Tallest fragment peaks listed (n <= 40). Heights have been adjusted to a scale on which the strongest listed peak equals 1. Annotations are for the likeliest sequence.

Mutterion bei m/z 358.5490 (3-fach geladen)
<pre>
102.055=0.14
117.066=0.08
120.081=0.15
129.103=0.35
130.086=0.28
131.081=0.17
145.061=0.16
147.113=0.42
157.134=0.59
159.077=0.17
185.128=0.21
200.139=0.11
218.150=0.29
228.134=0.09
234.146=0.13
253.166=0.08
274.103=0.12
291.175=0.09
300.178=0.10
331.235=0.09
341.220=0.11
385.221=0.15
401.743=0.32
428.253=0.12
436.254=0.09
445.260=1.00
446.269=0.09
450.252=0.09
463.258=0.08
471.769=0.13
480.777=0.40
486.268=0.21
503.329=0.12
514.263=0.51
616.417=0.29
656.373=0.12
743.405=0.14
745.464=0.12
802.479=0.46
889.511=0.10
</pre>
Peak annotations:
m/z 147.113: y1
m/z 234.146: y2
m/z 503.329: y4
m/z 616.417: y5
m/z 745.464: y6
m/z 802.479: y7
m/z 401.743: y7(2+)
m/z 889.511: y8
m/z 445.260: y8(2+)
m/z 480.777: y9(2+)
m/z 185.128: b2
m/z 129.103: y1-H2O
m/z 130.086: y1-NH3
m/z 436.254: y8-H2O(2+)
m/z 471.769: y9-H2O(2+)
m/z 157.134: a2
m/z 117.066: SG-CO internal
m/z 131.081: AS-CO internal
m/z 145.061: SG internal
m/z 159.077: AS internal
m/z 274.103: SGE internal
m/z 102.055: E immonium
Assignment: LASGELRLSK
How sure: 99%
Competing matches: n/a
Modified residues: none
Cleavages seen: 8 of 9
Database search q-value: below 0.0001
From protein: Immunoglobulin superfamily member 8 (Igsf8, Q8R366)
Location: 236-245
Organism: Mus musculus
Observed mass: 1072.625 Da

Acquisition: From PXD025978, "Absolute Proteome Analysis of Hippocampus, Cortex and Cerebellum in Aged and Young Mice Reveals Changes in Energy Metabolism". This sample is of Mus musculus origin. The sample: strain: C57BL/10J; extract: SDS lysate, MED FASP LysC and trypsin digest. Enzymatic digestion was performed using trypsin. Instrument used: Q Exactive HF. Fragmentation used: HCD.